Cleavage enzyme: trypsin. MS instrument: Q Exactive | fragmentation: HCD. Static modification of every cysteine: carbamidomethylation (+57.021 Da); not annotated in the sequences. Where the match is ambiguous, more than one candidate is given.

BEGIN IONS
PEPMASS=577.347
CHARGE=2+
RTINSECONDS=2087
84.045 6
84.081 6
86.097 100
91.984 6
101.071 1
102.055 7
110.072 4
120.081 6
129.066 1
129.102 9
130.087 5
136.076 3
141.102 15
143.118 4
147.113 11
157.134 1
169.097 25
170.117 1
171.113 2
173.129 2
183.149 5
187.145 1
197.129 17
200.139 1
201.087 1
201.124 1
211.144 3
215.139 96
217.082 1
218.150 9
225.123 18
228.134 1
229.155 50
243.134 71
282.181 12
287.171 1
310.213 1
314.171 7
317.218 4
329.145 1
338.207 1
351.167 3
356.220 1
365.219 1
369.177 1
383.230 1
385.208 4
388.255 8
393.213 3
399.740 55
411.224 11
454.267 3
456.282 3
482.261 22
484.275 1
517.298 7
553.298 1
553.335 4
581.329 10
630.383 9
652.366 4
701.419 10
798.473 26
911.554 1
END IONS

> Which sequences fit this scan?
  ELLPALEAVAK	0.99

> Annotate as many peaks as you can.
147.113	y1
218.150	y2
317.218	y3
388.255	y4
517.298	y5
630.383	y6
701.419	y7
798.473	y8
399.740	y8(2+)
911.554	y9
456.282	y9(2+)
243.134	b2
356.220	b3
129.102	y1-H2O
130.087	y1-NH3
200.139	y2-H2O
201.124	y2-NH3
225.123	b2-H2O
338.207	b3-H2O
102.055	a1
215.139	a2
141.102	int PA-CO
143.118	int AV-CO
169.097	int PA
171.113	int AV
183.149	int LP-CO
201.087	int EA
211.144	int LP
282.181	int LPA
314.171	int ALE
385.208	int ALEA
411.224	int PALE
482.261	int PALEA
581.329	int PALEAV
84.045	imm. E-H2O
84.081	imm. K-NH3
86.097	imm. L/I

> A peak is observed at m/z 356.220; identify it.
The peak at m/z 356.220 belongs to b3, i.e. the first 3 residues (ELL), charge 1+.